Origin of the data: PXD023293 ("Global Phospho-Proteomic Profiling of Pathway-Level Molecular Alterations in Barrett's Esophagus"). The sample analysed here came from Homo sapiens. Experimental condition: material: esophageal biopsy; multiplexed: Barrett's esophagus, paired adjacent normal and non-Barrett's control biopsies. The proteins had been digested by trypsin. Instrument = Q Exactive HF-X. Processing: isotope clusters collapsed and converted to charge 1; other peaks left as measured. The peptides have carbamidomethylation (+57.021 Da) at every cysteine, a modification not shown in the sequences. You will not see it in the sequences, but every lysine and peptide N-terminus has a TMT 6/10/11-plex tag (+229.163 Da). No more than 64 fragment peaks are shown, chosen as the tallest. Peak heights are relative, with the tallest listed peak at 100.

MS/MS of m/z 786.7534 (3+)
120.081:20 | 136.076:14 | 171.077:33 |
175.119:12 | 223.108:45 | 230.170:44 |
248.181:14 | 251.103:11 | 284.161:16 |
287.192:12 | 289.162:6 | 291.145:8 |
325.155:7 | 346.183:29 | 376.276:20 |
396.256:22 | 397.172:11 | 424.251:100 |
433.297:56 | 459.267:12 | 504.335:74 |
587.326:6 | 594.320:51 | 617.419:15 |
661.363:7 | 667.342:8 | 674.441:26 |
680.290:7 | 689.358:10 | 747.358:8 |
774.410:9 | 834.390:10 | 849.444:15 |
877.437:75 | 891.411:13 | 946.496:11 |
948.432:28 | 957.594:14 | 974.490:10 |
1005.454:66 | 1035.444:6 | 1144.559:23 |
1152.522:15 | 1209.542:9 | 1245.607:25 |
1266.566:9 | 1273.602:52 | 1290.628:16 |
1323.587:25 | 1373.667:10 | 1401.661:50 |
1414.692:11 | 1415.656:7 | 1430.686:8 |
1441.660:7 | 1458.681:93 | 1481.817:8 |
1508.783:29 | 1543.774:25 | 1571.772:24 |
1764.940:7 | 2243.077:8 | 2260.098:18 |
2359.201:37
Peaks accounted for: 376.276 (y1 +K), 433.297 (y2 +G), 504.335 (y3 +A), 617.419 (y4 +L), 674.441 (y5 +G), 957.594 (y8 +GLP[Oxidation]), 1481.817 (y13), 1764.940 (y16 +P[Oxidation]P[Oxidation]G), 287.192 (b1 +G), 424.251 (b2 +H), 594.320 (b4 +P[Oxidation]G), 877.437 (b7 +P[Oxidation]P[Oxidation]G), 974.490 (b8 +P), 1144.559 (b10 +P[Oxidation]G), 1273.602 (b11 +E), 1401.661 (b12 +Q), 1458.681 (b13 +G), 1571.772 (b14 +L), 689.358 (b5-H2O), 1441.660 (b13-NH3), 834.390 (b15-NH3++), 396.256 (a2), 849.444 (a7), 946.496 (a8), 1245.607 (a11), 1373.667 (a12), 1430.686 (a13), 1543.774 (a14), 171.077 (int(P[Oxidation]G)), 284.161 (int(GLP[Oxidation])), 397.172 (int(P[Oxidation]GP[Oxidation]P[Oxidation])), 230.170 (cleaved tag)
Leading candidate: GHP[Oxidation]GP[Oxidation]P[Oxidation]GPP[Oxidation]GEQGLP[Oxidation]GLAGK
Confidence: favoured
Measured neutral mass: 2357.238 Da